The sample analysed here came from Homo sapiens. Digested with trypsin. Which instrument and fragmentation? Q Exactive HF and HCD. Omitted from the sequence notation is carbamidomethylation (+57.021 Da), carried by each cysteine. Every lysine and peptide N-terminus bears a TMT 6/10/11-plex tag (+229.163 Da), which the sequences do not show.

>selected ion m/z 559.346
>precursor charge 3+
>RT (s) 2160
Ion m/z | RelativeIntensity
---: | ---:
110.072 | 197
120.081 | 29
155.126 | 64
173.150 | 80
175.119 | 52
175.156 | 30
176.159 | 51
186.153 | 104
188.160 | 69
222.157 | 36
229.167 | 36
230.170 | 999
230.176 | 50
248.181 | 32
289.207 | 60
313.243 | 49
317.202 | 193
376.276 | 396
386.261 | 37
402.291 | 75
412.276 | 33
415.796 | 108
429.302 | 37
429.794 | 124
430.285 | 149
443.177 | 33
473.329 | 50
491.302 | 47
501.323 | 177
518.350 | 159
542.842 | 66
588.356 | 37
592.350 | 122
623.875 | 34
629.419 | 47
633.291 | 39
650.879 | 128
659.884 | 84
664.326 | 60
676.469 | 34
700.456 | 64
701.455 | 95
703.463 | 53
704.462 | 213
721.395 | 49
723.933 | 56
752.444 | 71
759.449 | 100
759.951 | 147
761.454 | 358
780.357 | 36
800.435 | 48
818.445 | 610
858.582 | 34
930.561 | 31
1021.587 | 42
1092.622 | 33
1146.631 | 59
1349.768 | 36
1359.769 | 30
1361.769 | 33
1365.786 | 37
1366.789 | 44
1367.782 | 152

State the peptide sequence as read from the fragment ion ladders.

Charge 3+ and m/z 559.346 put the neutral mass of the precursor at 1675.016 Da.

y series, C-terminal end first, starting from the mass of water plus a proton (19.018):
y1 376.276: +357.258 = K(+229.16)
y2 491.302: +115.026 = D
y3 592.350: +101.048 = T
y4 721.395: +129.045 = E
y5 818.445: +97.050 = P
Remainder from the last y ion to MH+: 857.58 = a stretch of undetermined residues

From the N-terminus, the b series, with one proton (1.007) as its origin:
b1 317.202: +316.195 = S with the terminal +229.16
b2 430.285: +113.083 = L/I
b3 501.323: +71.038 = A
b4 858.582: +357.259 = K(+229.16)

The peptide SLAKPETDK is the match, with a theoretical mass of 1675.012 Da. The steps do not tell L from I, so the letters chosen there are not shown by the ladders.

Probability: 99%
Peaks accounted for:
m/z 230.170: tag ion
m/z 289.207: a1
m/z 317.202: b1
m/z 376.276: y1
m/z 402.291: a2
m/z 412.276: b2-H2O
m/z 429.794: b4^2+
m/z 430.285: b2
m/z 443.177: int PETD
m/z 473.329: a3
m/z 491.302: y2
m/z 501.323: b3
m/z 542.842: b6^2+
m/z 588.356: y6^2+
m/z 592.350: y3
m/z 623.875: y7^2+
m/z 650.879: b8^2+
m/z 721.395: y4
m/z 800.435: y5-H2O
m/z 818.445: y5
m/z 858.582: b4